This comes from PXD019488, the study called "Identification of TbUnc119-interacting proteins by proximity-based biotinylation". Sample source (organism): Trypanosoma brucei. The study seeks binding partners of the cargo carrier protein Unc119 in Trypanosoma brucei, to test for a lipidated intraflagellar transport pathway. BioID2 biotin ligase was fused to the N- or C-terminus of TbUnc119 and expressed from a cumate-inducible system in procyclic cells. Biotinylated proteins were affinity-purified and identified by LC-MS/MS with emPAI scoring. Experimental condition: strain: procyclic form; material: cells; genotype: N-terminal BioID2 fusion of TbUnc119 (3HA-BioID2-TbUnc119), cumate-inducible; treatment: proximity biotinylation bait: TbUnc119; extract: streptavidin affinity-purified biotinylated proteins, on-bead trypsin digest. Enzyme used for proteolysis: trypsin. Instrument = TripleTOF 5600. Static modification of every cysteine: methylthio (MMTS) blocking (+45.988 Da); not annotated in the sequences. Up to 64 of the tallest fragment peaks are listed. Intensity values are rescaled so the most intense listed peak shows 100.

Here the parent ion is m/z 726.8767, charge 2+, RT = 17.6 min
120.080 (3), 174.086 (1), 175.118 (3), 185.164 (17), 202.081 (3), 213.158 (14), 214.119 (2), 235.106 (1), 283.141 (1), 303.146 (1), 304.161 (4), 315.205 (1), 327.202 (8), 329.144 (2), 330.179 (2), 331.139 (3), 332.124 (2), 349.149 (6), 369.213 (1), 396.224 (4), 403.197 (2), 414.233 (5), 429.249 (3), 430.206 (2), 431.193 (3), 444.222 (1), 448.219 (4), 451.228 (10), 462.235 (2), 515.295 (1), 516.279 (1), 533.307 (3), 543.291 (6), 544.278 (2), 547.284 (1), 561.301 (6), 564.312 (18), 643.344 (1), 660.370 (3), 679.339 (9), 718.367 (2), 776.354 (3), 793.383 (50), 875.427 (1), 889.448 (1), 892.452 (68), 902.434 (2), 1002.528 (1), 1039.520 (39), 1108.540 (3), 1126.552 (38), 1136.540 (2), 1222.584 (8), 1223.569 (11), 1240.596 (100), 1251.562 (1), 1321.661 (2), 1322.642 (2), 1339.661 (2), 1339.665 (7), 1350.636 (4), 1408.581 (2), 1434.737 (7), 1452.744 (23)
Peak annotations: 1240.60 is y10; 892.45 is y7; 793.38 is y6; 1039.52 is y8; 1126.55 is y9; 1452.74 is p; 564.31 is y4; 185.16 is a2; 213.16 is b2; 1223.57 is y10-NH3; 451.23 is y3; 679.34 is y5; 1222.58 is y10-H2O; 327.20 is b3; 1339.67 is y11; 349.15 is internal NSF; 561.30 is b5; 543.29 is b5-H2O; 414.23 is b4; 304.16 is y2; 448.22 is internal VNSF; 396.22 is b4-H2O; 660.37 is b6; 120.08 is immonium F; 331.14 is internal NSF-H2O; 175.12 is y1; 533.31 is a5; 776.35 is y6-NH3; 1108.54 is y9-H2O; 202.08 is internal NS; 1321.66 is y11-H2O; 544.28 is b5-NH3; 718.37 is p-NH3++; 214.12 is internal VN; 1322.64 is y11-NH3; 329.14 is internal VND; 547.28 is y4-NH3; 875.43 is y7-NH3; 643.34 is b6-NH3; 1002.53 is b9; 889.45 is b8; 235.11 is internal SF; 174.09 is internal NS-CO
ID: IVNSFVNDLFER - 0.99
Modifications: none; Chemical formula: C66H101N17O20; Calculated mass: 1451.7409 Da; Precursor mass error: -1.4 ppm; Explained intensity: 92%; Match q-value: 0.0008; Observed mass: 1451.739 Da; Residues whose order the peaks leave open: none